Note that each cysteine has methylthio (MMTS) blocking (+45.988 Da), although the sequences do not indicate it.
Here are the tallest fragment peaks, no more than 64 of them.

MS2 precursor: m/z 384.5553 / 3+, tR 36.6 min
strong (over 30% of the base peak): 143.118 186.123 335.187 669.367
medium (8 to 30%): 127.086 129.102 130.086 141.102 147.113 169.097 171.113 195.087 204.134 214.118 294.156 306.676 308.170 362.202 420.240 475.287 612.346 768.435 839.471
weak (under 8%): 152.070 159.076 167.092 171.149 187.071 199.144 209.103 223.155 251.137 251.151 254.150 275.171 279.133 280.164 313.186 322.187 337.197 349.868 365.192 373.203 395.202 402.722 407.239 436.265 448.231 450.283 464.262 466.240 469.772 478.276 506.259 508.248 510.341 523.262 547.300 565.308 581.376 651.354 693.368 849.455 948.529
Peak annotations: y1 +K at 147.113, y2 +G at 204.134, y3 +A at 275.171, y4 +S at 362.202, y5 +I at 475.287, y6 +H at 612.346, y6²⁺ at 306.676, y7 +G at 669.367, y7²⁺ at 335.187, y8 +V at 768.435, y9 +A at 839.471, y9²⁺ at 420.240, y10²⁺ +V at 469.772, b2 +NV at 214.118, b3 +V at 313.186, b10 at 948.529, y1-H2O at 129.102, y1-NH3 at 130.086, y7-H2O at 651.354, a2 at 186.123, VA-CO internal at 143.118, SA internal at 159.076, GH-CO internal at 167.092, VA internal at 171.113, VV-CO internal at 171.149, GH internal at 195.087, VV internal at 199.144, HI-CO internal at 223.155, HI internal at 251.151, VGH internal at 294.156, GHI internal at 308.170, AVGH internal at 365.192, GHIS internal at 395.202, VGHI internal at 407.239
Candidate: NVVAVGHISAGK
Chance of being right: 99%
Chemical formula: C50H86N16O15
Theoretical neutral mass: 1150.6459 Da
Precursor error: -1.5 ppm
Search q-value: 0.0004
Protein match: dynamin GTPase (AXG93_1838s1110, A0A176WGT2)
Organism: Marchantia polymorpha
Termini: one end was not made by the enzyme

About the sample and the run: The sample was sourced from Marchantia polymorpha. Cleaved with trypsin. Recorded with HCD fragmentation (instrument: Orbitrap Exploris 480).